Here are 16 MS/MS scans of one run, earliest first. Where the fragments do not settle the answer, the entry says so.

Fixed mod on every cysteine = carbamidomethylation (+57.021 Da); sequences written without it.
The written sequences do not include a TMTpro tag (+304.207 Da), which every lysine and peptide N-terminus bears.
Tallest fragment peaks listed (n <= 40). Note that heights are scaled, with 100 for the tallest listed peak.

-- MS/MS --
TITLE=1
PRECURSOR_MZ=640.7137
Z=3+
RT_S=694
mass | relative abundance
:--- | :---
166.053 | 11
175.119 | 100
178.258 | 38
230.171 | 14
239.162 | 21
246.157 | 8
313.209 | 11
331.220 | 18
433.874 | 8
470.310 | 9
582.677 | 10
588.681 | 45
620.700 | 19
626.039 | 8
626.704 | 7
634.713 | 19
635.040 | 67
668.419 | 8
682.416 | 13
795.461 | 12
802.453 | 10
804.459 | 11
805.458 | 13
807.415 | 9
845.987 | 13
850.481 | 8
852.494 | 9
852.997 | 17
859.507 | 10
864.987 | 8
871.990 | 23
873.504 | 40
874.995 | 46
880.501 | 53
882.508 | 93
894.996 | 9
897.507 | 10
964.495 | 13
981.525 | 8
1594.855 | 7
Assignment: TTKPQAQPERR
Match probability: 90%
Bonds covered: 4 of 10 | Organism: Mus musculus
Interpreted peaks: 175.119 [y1+] | 635.040 [prec-NH3+++] | 873.504 [b10++] | 634.713 [prec-H2O+++] | 331.220 [y2+] | 682.416 [b7++] | 964.495 [y8-NH3+] | 795.461 [b9++] | 313.209 [y2-H2O+] | 470.310 [b3++] | 981.525 [y8+]

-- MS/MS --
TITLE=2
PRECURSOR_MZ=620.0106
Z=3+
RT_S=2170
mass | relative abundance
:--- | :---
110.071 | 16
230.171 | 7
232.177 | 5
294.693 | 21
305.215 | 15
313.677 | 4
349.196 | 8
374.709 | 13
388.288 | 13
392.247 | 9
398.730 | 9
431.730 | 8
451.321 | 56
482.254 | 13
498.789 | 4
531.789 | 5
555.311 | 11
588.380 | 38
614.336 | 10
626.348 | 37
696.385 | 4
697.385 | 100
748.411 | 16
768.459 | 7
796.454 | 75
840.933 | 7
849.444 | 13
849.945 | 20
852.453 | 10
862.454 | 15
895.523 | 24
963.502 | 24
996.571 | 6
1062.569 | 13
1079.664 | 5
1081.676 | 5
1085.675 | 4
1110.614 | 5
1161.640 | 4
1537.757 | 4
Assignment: SYAAVVTNCHK
Match probability: 99%
Bonds covered: 10 of 10
Interpreted peaks: 697.385 [b4+] | 796.454 [b5+] | 451.321 [y1+] | 588.380 [y2+] | 626.348 [b3+] | 963.502 [y5+] | 895.523 [b6+] | 294.693 [y2++] | 748.411 [y3+] | 110.071 [immonium H] | 305.215 [whole tag] | 862.454 [y4+] | 482.254 [y5++] | 374.709 [y3++] | 1062.569 [y6+] | 555.311 [b2+] | 614.336 [prec-NH3+++] | 392.247 [b1+] | 431.730 [y4++] | 768.459 [a5+] | 996.571 [b7+] | 531.789 [y6++] | 1110.614 [b8+] | 1161.640 [y7+]

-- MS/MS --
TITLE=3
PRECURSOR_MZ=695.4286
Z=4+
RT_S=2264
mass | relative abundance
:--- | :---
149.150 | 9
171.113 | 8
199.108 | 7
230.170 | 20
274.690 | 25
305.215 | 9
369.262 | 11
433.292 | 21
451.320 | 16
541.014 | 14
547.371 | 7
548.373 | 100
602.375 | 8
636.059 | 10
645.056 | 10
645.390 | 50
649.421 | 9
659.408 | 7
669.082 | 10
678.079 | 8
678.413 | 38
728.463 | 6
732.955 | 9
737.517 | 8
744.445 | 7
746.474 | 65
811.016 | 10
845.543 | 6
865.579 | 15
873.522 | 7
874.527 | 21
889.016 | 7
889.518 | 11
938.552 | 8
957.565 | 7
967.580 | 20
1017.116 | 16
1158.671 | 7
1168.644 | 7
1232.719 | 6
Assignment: KQPPKEPSEVPTPK
Match probability: 99%
Bonds covered: 9 of 13
Interpreted peaks: 548.373 [y2+] | 746.474 [y4+] | 645.390 [b9+++] | 678.413 [b10+++] | 274.690 [y2++] | 433.292 [b2++] | 967.580 [b9++] | 451.320 [y1+] | 1017.116 [b10++] | 865.579 [b2+] | 541.014 [b6+++] | 369.262 [b1++] | 811.016 [b6++] | 649.421 [y3+] | 305.215 [whole tag] | 602.375 [b8+++] | 737.517 [b1+] | 171.113 [internal-PT-CO] | 199.108 [internal-PT] | 957.565 [y12++] | 659.408 [internal-PKE] | 1158.671 [y8+] | 744.445 [b12+++] | 728.463 [y4-H2O+] | 845.543 [y5+]

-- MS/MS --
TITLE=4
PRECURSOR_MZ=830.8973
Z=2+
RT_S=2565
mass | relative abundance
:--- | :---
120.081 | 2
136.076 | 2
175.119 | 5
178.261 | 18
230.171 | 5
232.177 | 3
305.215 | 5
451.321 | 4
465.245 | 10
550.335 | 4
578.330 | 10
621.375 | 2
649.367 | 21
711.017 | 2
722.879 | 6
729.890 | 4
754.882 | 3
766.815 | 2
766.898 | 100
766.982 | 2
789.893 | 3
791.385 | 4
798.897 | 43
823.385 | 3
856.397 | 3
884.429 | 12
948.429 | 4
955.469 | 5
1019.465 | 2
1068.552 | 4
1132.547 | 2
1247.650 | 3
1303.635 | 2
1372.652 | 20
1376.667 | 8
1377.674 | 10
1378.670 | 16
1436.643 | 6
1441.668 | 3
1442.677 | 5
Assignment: CLAPM[Oxidation]MSEVM[Oxidation]R
Match probability: 40%
Lower-ranked matches: CLAPM[Oxidation]M[Oxidation]SEVMR (25%); CLAPMM[Oxidation]SEVM[Oxidation]R (20%)
The doubt is over which residue is modified.
Organism: Mus musculus
Interpreted peaks (first sequence): 798.897 [prec-CH4SO++] | 649.367 [b3+] | 578.330 [b2+] | 465.245 [b1+] | 175.119 [y1+] | 305.215 [whole tag] | 948.429 [y8-CH4SO+] | 550.335 [a2+] | 1019.465 [y9-CH4SO+] | 621.375 [a3+] | 1132.547 [y10-CH4SO+]

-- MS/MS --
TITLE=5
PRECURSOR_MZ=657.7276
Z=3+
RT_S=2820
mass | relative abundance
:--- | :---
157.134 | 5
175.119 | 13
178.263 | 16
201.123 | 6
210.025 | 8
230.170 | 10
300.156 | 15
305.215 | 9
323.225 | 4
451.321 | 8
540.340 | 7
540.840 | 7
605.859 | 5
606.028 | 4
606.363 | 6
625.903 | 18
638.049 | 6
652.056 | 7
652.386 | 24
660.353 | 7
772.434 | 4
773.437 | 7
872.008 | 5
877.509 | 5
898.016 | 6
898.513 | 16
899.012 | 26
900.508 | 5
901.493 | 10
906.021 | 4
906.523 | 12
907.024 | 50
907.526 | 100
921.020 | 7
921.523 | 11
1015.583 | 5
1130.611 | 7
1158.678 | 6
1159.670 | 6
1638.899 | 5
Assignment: SALRDEKGALFR
Match probability: 60%
Interpreted peaks: 899.012 [b11++] | 175.119 [y1+] | 305.215 [whole tag] | 652.056 [prec-NH3+++]

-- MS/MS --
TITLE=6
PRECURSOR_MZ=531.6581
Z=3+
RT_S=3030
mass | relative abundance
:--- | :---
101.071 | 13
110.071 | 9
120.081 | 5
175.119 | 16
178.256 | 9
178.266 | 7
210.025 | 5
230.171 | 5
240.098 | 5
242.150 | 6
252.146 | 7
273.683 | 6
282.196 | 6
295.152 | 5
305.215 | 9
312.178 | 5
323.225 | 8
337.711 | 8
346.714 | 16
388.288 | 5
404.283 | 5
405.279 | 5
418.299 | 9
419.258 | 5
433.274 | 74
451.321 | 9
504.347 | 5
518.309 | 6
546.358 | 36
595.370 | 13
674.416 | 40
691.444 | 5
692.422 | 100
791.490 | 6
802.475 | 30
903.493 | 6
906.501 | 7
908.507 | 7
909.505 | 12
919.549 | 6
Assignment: QLQQVPGLLHR
Match probability: 99%
Bonds covered: 8 of 10 | Organism: Mus musculus
Interpreted peaks: 692.422 [y6+] | 433.274 [b1+] | 674.416 [b3+] | 546.358 [b2+] | 802.475 [b4+] | 346.714 [y6++] | 175.119 [y1+] | 101.071 [immonium Q] | 595.370 [y5+] | 110.071 [immonium H] | 305.215 [whole tag] | 791.490 [y7+] | 242.150 [internal-LQ] | 919.549 [y8+] | 518.309 [internal-PGLLH] | 295.152 [y2-NH3+] | 405.279 [a1+] | 312.178 [y2+]

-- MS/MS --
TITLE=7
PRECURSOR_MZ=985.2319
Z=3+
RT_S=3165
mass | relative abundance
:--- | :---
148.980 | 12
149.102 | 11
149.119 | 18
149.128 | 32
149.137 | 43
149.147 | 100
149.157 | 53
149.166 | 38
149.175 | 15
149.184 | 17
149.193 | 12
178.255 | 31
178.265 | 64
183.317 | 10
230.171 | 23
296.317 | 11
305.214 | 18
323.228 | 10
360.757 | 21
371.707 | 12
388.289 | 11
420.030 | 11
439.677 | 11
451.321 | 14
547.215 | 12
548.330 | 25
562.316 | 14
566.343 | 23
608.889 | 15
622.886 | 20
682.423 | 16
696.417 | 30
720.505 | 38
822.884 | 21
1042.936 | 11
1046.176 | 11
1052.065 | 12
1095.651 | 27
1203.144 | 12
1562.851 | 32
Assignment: EQHKLFPPSADYPDLRK
Match probability: 90%
Bonds covered: 7 of 16 | Organism: Mus musculus
Interpreted peaks: 720.505 [y3+] | 1562.851 [y11+] | 696.417 [b6++] | 1095.651 [y6+] | 548.330 [y6++] | 566.343 [b4++] | 360.757 [y3++] | 622.886 [b5++] | 305.214 [whole tag] | 562.316 [b2+] | 451.321 [y1+]

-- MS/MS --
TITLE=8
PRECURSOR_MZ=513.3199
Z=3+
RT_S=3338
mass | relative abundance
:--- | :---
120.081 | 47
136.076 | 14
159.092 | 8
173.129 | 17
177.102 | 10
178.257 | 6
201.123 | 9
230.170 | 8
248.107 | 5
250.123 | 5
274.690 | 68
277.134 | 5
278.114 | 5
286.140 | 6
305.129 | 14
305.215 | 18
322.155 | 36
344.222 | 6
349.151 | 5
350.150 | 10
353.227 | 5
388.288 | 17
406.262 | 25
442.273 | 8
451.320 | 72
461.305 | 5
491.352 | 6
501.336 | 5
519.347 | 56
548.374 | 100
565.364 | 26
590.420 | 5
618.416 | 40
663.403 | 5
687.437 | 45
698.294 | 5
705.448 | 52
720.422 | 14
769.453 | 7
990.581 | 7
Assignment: TIVSIGDPK
Match probability: 99%
Bonds covered: 8 of 8 | Organism: Mus musculus
Interpreted peaks: 548.374 [y2+] | 451.320 [y1+] | 274.690 [y2++] | 519.347 [b2+] | 705.448 [b4+] | 687.437 [b4-H2O+] | 618.416 [b3+] | 406.262 [b1+] | 305.215 [whole tag] | 173.129 [internal-SI-CO] | 720.422 [y4+] | 201.123 [internal-SI] | 990.581 [b7+] | 491.352 [a2+] | 286.140 [internal-IGD] | 663.403 [y3+] | 501.336 [b2-H2O+] | 590.420 [a3+]

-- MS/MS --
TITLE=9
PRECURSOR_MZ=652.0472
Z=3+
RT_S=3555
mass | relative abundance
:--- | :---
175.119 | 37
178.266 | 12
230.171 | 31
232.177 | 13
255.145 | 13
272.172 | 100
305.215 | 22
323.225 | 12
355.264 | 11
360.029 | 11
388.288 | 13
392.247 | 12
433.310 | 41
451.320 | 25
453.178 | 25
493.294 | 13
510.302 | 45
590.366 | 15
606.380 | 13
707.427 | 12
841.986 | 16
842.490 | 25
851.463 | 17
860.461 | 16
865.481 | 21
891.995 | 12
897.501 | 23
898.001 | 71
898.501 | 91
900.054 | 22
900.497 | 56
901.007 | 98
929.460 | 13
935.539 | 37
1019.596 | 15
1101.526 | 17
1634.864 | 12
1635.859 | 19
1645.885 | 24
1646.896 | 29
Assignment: STITLDWKEPR
Match probability: 99%
Bonds covered: 7 of 10 | Organism: Mus musculus
Interpreted peaks: 272.172 [y2+] | 510.302 [y5++] | 935.539 [b6+] | 175.119 [y1+] | 842.490 [b9++ isotope] | 305.215 [whole tag] | 841.986 [b9++] | 1019.596 [y5+] | 606.380 [b3+] | 493.294 [b2+] | 255.145 [y2-NH3+] | 392.247 [b1+] | 707.427 [b4+]

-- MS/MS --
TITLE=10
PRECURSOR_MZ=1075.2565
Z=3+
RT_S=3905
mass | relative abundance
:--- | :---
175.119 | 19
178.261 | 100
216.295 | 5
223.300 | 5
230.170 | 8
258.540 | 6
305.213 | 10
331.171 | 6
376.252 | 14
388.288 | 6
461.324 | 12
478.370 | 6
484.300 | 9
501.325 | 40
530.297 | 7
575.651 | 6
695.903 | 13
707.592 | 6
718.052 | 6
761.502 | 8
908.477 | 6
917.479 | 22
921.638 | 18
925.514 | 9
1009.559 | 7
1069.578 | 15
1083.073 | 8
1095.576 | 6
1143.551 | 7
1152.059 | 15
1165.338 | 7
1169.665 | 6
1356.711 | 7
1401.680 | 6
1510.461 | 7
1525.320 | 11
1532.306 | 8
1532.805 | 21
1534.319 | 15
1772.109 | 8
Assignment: ALKPPCDLSMQSVEIAGTTDGIRR
Match probability: 90%
Bonds covered: 7 of 23 | Organism: Mus musculus
Interpreted peaks: 501.325 [y4+] | 917.479 [y17++] | 175.119 [y1+] | 921.638 [b3+] | 1069.578 [prec-NH3+++] | 1152.059 [y21++] | 376.252 [b1+] | 695.903 [b7++] | 461.324 [b3++] | 1525.320 [b23++] | 305.213 [whole tag] | 484.300 [y4-NH3+] | 925.514 [b11++] | 1083.073 [b14++] | 1356.711 [y13-H2O+] | 1009.559 [b13-H2O++] | 1143.551 [y21-NH3++] | 530.297 [y10++] | 908.477 [y17-H2O++]

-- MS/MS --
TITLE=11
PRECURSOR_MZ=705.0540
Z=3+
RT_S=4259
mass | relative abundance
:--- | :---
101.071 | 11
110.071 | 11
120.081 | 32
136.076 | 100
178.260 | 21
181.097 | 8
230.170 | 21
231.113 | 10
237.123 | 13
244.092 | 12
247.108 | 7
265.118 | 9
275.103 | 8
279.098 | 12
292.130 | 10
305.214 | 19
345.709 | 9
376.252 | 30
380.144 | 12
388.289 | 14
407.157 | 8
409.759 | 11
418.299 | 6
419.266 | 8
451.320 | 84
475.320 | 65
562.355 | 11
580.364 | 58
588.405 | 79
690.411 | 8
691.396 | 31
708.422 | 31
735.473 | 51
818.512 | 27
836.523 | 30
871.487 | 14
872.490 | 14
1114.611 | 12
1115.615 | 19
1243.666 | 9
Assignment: AVLFTYDQYQEK
Match probability: 99%
Bonds covered: 10 of 11
Interpreted peaks: 136.076 [immonium Y] | 451.320 [y1+] | 588.405 [b3+] | 475.320 [b2+] | 580.364 [y2+] | 735.473 [b4+] | 120.081 [immonium F] | 691.396 [y3-NH3+] | 708.422 [y3+] | 376.252 [b1+] | 836.523 [b5+] | 818.512 [b5-H2O+] | 305.214 [whole tag] | 872.490 [y4+ isotope] | 871.487 [y4+] | 237.123 [internal-TY-CO] | 244.092 [internal-DQ] | 1114.611 [b7+] | 279.098 [internal-YD] | 380.144 [internal-TYD] | 101.071 [immonium Q] | 562.355 [y2-H2O+] | 292.130 [internal-QY] | 345.709 [y3-H2O++] | 265.118 [internal-TY] | 690.411 [y3-H2O+] | 407.157 [internal-YDQ] | 247.108 [internal-TY-H2O]

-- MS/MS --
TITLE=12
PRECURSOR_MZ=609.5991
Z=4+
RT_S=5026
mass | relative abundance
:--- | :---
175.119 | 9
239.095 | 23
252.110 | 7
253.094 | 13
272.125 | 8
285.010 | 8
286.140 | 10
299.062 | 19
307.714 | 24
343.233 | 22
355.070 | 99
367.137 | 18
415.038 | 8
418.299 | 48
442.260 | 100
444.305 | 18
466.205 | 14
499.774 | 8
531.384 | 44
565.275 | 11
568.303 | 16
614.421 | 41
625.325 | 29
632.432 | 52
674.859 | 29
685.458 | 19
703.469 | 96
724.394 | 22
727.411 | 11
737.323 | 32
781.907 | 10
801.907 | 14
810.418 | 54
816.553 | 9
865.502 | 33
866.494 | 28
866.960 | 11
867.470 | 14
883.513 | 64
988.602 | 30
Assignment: LITAIGDVVNHDPAVGDRLR
Match probability: 99%
Bonds covered: 14 of 19 | Organism: Mus musculus
Interpreted peaks: 442.260 [y8++] | 703.469 [b4+] | 883.513 [y8+] | 810.418 [y15++] | 632.432 [b3+] | 418.299 [b1+] | 531.384 [b2+] | 614.421 [b3-H2O+] | 865.502 [y8-H2O+] | 988.602 [b7+] | 674.859 [y12++] | 625.325 [y11++] | 866.494 [y8-NH3+] | 724.394 [y13++] | 685.458 [b4-H2O+] | 444.305 [y3+] | 367.137 [internal-NHD] | 568.303 [y10++] | 801.907 [y15-NH3++] | 867.470 [y16++ isotope] | 466.205 [internal-VNHD] | 253.094 [internal-HD] | 866.960 [y16++] | 781.907 [y14++] | 286.140 [internal-IGD] | 175.119 [y1+] | 816.553 [b5+] | 499.774 [y9++] | 272.125 [internal-GDV] | 252.110 [internal-NH]

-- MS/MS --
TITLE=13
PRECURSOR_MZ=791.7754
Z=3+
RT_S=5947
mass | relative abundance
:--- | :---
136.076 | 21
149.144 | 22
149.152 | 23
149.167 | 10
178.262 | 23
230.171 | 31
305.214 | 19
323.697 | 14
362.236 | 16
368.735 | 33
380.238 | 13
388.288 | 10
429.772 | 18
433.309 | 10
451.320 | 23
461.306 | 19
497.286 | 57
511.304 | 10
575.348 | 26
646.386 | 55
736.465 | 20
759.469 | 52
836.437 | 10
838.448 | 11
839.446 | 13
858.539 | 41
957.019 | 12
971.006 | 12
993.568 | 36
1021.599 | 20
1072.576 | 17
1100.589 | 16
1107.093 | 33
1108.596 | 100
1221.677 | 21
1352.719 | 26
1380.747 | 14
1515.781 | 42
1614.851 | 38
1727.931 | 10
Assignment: GVNAIVYMIDAADREK
Match probability: 99%
Bonds covered: 12 of 15 | Organism: Mus musculus
Interpreted peaks: 1108.596 [y7+] | 497.286 [y6++] | 646.386 [b4+] | 759.469 [b5+] | 1515.781 [y10+] | 858.539 [b6+] | 1614.851 [y11+] | 993.568 [y6+] | 368.735 [y3++] | 575.348 [b3+] | 1352.719 [y9+] | 451.320 [y1+] | 1221.677 [y8+] | 136.076 [immonium Y] | 1021.599 [b7+] | 736.465 [y3+] | 305.214 [whole tag] | 461.306 [b2+] | 362.236 [b1+] | 1380.747 [b10+] | 957.019 [y14++] | 1727.931 [y12+] | 433.309 [a2+]

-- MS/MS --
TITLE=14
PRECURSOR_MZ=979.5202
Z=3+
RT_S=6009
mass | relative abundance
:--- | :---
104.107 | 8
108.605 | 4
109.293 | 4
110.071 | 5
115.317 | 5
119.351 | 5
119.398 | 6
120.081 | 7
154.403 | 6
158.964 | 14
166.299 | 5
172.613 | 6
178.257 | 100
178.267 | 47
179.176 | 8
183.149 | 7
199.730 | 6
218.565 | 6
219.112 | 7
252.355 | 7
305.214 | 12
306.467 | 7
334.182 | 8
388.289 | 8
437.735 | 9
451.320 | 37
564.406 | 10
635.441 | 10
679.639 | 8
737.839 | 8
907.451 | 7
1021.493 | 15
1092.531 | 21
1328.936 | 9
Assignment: IVDDCGGAFTM[Oxidation]GVIGGGVFQAIK
Match probability: 90%
Bonds covered: 6 of 22 | Organism: Mus musculus
Interpreted peaks: 451.320 [y1+] | 1092.531 [b8+] | 1021.493 [b7+] | 305.214 [whole tag] | 564.406 [y2+] | 635.441 [y3+] | 907.451 [b5+] | 120.081 [immonium F]

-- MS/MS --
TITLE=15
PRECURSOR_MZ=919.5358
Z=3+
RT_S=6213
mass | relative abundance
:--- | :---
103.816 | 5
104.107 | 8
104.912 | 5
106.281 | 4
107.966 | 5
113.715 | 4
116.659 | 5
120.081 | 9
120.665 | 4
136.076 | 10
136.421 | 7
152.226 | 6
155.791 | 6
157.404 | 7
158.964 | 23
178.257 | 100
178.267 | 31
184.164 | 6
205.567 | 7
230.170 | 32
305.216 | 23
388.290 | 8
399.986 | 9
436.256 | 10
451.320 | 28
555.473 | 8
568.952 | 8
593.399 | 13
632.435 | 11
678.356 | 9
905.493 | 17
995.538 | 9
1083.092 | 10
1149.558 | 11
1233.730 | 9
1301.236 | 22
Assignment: MQNINEDLKDILQAAK
Match probability: 90%
Bonds covered: 6 of 15 | Organism: Mus musculus
Interpreted peaks: 451.320 [y1+] | 305.216 [whole tag] | 905.493 [b5+] | 593.399 [y3+] | 1149.558 [b7+] | 436.256 [b1+] | 678.356 [b3+]

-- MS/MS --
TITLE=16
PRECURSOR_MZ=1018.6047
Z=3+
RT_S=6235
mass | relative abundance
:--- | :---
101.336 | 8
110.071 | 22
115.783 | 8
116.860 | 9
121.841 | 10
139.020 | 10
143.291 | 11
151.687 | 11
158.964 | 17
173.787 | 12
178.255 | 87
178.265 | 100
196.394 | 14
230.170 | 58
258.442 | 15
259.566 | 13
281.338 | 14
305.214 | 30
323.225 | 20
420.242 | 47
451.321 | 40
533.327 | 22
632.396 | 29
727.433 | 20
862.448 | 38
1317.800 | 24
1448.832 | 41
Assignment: DLVDDLKSELTGKFEK
Match probability: 90%
Bonds covered: 7 of 15 | Organism: Mus musculus
Interpreted peaks: 420.242 [b1+] | 451.321 [y1+] | 862.448 [b5+] | 305.214 [whole tag] | 632.396 [b3+] | 1317.800 [y6+] | 533.327 [b2+] | 727.433 [y3+]

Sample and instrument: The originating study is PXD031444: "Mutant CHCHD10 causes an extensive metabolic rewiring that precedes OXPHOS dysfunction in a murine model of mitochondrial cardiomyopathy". Organism: Mus musculus. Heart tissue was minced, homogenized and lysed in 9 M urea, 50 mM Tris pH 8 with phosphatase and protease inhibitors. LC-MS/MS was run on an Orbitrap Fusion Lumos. The sample: material: heart. The digesting enzyme was trypsin. Fragment spectra were generated by HCD and measured on Orbitrap Fusion Lumos.